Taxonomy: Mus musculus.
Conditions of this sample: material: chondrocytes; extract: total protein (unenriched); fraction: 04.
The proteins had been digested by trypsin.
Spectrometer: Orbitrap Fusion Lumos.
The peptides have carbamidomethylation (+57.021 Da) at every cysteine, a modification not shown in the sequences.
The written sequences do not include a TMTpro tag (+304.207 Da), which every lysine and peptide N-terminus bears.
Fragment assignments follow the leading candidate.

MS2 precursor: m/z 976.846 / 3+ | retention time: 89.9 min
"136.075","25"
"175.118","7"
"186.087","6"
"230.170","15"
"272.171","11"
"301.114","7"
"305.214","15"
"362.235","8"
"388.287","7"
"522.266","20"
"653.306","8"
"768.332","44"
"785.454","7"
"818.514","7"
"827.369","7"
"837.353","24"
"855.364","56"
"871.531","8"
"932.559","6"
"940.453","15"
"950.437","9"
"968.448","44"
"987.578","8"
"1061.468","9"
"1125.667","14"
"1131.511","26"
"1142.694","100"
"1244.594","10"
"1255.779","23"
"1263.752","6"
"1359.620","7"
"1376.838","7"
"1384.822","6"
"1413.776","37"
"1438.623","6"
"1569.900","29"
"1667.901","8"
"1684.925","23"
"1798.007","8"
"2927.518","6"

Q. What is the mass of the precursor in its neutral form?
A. Using (m/z − 1.00728) × 3, the mass is 2927.516 Da.

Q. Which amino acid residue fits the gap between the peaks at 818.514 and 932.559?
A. Gap 114.045: asparagine (N), residue mass 114.043.

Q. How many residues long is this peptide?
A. Residues: 20.

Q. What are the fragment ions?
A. 175.118 y1 +R, 272.171 y2 +P, 818.514 y4 +NK, 932.559 y5 +N, 1142.694 y7 +PL, 1255.779 y8 +L, 1384.822 y9 +E, 1569.900 y11 +GQ, 785.454 y11++, 1684.925 y12 +N[Deamidated], 1798.007 y13 +L, 362.235 b1 +G, 522.266 b2 +C, 653.306 b3 +M, 768.332 b4 +D, 855.364 b5 +S, 968.448 b6 +I, 1131.511 b7 +Y, 1244.594 b8 +L, 1359.620 b9 +N[Deamidated], 1125.667 y7-NH3, 1667.901 y12-NH3, 837.353 b5-H2O, 950.437 b6-H2O, 827.369 a5, 940.453 a6, 186.087 internal GQ, 301.114 internal N[Deamidated]GQ, 871.531 internal PLNNK, 136.075 Imm-Y, 305.214 intact tag

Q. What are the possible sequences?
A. GCMDSIYLN[Deamidated]GQELPLNNKPR 0.99

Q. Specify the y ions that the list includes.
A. y1, y2, y4, y5, y7, y8, y9, y11, y12 and y13.